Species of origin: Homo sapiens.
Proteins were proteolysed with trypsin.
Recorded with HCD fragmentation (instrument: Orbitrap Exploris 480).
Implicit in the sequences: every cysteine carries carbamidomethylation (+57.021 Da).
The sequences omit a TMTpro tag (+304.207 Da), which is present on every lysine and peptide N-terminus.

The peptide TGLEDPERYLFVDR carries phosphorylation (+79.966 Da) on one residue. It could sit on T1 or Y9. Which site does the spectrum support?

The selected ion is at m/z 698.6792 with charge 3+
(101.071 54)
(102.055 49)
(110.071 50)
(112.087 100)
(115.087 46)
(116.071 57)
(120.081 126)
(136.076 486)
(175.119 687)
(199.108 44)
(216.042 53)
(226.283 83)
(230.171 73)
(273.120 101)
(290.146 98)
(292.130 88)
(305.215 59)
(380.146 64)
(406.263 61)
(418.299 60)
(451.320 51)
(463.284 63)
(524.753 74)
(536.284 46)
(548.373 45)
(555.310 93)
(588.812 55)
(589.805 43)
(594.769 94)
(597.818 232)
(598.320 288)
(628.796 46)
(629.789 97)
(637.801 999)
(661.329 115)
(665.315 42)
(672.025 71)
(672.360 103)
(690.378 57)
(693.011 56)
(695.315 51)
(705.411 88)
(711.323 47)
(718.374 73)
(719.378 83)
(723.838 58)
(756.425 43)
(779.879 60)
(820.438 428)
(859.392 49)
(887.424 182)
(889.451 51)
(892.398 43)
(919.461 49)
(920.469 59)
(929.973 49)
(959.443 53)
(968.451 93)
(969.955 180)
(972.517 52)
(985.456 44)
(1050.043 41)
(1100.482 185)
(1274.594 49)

The residue carrying it is Y9: TGLEDPERY[Phospho]LFVDR. Y9 fits y9^2 at 637.801, b4 at 705.411 and b5 at 820.438; the alternative, T1, fails to.

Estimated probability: 99%
Labelled peaks: [(175.119, "y1 +R"), (290.146, "y2 +D"), (536.284, "y4 +FV"), (892.398, "y6 +Y[Phospho]L"), (524.753, "y7^2 +R"), (1274.594, "y9 +PE"), (637.801, "y9^2"), (695.315, "y10^2 +D"), (406.263, "b1 +T"), (463.284, "b2 +G"), (705.411, "b4 +LE"), (820.438, "b5 +D"), (779.879, "b10^2"), (273.120, "y2-NH3"), (628.796, "y9-H2O^2"), (548.373, "a3"), (693.011, "precursor-NH3^3"), (102.055, "imm. E"), (112.087, "imm. R-NH3"), (120.081, "imm. F"), (136.076, "imm. Y"), (216.042, "imm. Y(ph)"), (305.215, "intact tag")]